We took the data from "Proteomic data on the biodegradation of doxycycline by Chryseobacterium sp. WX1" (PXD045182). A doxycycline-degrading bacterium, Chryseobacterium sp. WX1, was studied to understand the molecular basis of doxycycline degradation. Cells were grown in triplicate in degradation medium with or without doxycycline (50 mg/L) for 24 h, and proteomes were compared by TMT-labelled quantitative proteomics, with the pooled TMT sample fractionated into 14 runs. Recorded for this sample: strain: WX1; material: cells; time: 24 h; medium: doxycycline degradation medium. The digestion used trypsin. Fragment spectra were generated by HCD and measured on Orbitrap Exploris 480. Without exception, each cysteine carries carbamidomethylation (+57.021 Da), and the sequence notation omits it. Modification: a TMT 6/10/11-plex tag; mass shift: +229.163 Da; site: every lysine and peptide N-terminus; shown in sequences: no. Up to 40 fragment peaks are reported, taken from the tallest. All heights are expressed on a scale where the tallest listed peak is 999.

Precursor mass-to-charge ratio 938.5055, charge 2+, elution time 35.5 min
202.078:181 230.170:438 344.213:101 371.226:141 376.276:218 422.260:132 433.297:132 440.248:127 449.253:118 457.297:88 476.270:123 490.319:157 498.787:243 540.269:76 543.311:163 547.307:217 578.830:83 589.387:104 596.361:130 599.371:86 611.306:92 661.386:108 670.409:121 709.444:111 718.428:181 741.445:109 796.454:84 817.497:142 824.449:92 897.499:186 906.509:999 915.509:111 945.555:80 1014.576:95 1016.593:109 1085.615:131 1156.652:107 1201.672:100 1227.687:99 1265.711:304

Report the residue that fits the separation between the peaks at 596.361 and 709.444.
Observed 113.083, residue mass 113.084, matched to leucine or isoleucine (L/I).

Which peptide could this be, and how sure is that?
M[Oxidation]YAPMGTGILYGK
Match confidence: 99%
Could also be: none found

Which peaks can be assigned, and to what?
376.276 [y1 +K] | 433.297 [y2 +G] | 596.361 [y3 +Y] | 709.444 [y4 +L] | 1265.711 [y10] | 540.269 [b2 +M[Oxidation]Y] | 611.306 [b3 +A] | 476.270 [b2-CH4SO] | 547.307 [b3-CH4SO] | 906.509 [p-CH4SO++] | 230.170 [cleaved tag]

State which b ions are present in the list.
b2 and b3.

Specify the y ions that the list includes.
y1, y2, y3, y4 and y10.